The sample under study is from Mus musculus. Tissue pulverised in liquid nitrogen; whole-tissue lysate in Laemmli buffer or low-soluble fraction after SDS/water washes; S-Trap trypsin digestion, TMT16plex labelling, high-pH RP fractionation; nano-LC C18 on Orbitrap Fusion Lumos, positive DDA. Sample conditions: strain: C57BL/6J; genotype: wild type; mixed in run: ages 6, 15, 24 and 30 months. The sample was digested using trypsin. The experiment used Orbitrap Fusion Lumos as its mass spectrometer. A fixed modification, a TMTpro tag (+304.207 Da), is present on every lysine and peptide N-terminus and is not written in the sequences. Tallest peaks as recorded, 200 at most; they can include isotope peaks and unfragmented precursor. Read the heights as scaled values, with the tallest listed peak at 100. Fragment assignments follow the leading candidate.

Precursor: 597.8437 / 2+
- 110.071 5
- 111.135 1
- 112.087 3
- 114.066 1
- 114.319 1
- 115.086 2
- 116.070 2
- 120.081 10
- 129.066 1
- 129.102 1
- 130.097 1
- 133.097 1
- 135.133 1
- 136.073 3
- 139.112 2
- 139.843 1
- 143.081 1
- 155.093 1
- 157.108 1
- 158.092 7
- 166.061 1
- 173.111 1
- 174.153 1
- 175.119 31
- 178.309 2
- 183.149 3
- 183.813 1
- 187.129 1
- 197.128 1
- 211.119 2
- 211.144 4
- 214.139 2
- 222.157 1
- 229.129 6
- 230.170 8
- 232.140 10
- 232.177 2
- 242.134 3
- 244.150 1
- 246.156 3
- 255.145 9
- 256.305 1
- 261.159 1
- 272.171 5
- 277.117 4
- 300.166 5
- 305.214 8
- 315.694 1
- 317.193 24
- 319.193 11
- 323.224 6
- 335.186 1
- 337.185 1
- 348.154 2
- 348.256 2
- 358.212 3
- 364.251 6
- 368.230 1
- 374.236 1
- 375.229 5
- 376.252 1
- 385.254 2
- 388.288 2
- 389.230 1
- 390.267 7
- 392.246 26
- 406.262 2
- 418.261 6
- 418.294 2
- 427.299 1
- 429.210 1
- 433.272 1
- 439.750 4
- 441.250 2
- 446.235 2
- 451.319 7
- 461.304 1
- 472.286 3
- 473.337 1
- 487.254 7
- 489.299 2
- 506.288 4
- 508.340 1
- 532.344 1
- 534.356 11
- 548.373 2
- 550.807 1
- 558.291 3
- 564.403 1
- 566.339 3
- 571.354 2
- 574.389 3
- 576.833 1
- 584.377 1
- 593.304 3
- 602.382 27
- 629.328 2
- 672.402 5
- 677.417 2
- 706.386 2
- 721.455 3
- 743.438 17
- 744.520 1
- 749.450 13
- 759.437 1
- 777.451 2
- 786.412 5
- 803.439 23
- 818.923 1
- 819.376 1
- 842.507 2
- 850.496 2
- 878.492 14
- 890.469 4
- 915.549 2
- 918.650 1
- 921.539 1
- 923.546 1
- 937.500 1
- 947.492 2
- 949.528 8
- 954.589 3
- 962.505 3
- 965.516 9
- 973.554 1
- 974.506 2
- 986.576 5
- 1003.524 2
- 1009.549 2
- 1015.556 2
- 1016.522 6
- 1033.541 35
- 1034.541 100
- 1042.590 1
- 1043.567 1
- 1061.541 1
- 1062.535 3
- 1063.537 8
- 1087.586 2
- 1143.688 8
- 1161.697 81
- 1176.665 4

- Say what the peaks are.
  y1 +R 175.119
y2 +A 246.156
y3 +A 317.193
y4 +E 446.235
y5 +F 593.304
y6 +L 706.386
y7 +P 803.439
b1 +S 392.246
b2 +P 489.299
b3 +L 602.382
b4 +F 749.450
b5 +E 878.492
b6 +A 949.528
y1-18 157.108
y1-17 158.092
y2-17 229.129
y3-17 300.166
y4-17 429.210
y7-17 786.412
b3-18 584.377
a1 364.251
a2 461.304
a3 574.389
a4 721.455
a5 850.496
a6 921.539
internal FEA 348.154
internal PLF 358.212
internal PLFE 487.254
internal PLFEA 558.291
internal PLFEAA 629.328
imm. R-17 112.087
imm. F 120.081
intact tag 305.214

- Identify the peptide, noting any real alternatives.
  SPLFEAAR
Conf.: 99%